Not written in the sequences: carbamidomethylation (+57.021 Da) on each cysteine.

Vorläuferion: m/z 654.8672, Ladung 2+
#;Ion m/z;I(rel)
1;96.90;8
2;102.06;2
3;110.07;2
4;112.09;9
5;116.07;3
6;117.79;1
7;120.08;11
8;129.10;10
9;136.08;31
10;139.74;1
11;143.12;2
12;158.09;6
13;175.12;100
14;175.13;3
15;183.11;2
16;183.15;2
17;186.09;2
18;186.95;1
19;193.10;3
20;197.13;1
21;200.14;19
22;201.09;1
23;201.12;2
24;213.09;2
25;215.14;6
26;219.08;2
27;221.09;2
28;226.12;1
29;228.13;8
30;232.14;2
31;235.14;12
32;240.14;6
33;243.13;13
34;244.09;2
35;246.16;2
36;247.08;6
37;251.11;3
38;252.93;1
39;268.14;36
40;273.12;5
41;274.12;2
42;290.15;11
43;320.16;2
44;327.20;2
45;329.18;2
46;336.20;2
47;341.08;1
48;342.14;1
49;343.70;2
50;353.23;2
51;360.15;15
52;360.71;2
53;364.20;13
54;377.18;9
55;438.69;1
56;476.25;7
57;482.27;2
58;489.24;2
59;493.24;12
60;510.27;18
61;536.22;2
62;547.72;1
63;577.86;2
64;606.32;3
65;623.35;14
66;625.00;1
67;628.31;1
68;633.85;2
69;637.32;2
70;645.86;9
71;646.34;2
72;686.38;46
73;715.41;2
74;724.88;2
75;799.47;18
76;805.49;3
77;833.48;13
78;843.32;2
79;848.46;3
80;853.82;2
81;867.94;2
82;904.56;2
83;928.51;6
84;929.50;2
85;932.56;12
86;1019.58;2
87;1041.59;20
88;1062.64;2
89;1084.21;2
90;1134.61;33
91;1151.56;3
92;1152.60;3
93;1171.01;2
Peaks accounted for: y1 +R at 175.12, y2 +D at 290.15, y3 +S at 377.18, y4 +V at 476.25, y6 +PI at 686.38, y6 2+ at 343.70, y7 +L at 799.47, y8 +E at 928.51, y9 +L at 1041.59, b2 +(pyro)-QR at 268.14, b4 +LE at 510.27, b5 +L at 623.35, b6 2+ +P at 360.71, b7 +I at 833.48, b8 +V at 932.56, b9 +S at 1019.58, b10 +D at 1134.61, y1-NH3 at 158.09, y2-NH3 at 273.12, y3-NH3 at 360.15, b2-NH3 at 251.11, b3-NH3 at 364.20, b4-NH3 at 493.24, b5-NH3 at 606.32, a2 at 240.14, a3 at 353.23, a4 at 482.27, a7 at 805.49, a8 at 904.56, parent-H2O 2+ at 645.86, LE-CO internal at 215.14, LE internal at 243.13, Imm-E at 102.06, Imm-R-NH3 at 112.09
Suggested sequence: (pyro)-QRLELPIVSDR (99%)
Mods: cyclisation to pyroglutamate on the N-terminus | Mass error: +0.1 ppm | Cleavages seen: 9 of 10

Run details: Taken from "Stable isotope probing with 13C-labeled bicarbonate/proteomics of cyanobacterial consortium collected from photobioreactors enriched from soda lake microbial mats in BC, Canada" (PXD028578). Species of origin: Phormidium sp. OSCR. Sample conditions: material: cell pellet; treatment: 13C-bicarbonate (2% 13C); setting: stirred photobioreactor, 16:8 h light:dark. Cleaved with trypsin. Acquisition details: instrument Q Exactive, fragmentation HCD.